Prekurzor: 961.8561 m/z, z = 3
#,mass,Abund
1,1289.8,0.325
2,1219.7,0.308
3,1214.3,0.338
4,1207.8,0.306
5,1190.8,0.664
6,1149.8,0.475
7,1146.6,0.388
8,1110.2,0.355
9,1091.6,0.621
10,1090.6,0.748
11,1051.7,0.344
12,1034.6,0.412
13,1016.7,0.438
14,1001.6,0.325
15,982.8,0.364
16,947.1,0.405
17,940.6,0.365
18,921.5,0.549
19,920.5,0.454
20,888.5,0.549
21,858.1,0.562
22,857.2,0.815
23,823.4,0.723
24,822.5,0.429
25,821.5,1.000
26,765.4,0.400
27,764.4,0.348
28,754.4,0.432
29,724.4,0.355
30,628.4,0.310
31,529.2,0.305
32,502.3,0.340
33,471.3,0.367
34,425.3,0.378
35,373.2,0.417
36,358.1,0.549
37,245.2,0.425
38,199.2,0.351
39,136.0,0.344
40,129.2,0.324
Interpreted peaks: none made
Best match: no peptide assigned
Observed mass: 2882.546 Da

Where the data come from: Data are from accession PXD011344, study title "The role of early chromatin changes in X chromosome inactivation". The sample is from Mus musculus. Experimental condition: strain: TX1072 female embryonic stem cell line or derived clone; material: embryonic stem cell nuclear extract; extract: anti-FLAG immunoprecipitation, on-bead digest. Peptides were generated by digestion with trypsin. Spectra from Orbitrap Fusion, fragmentation method HCD. Fragments were measured at unit resolution, so match them within 0.5 m/z.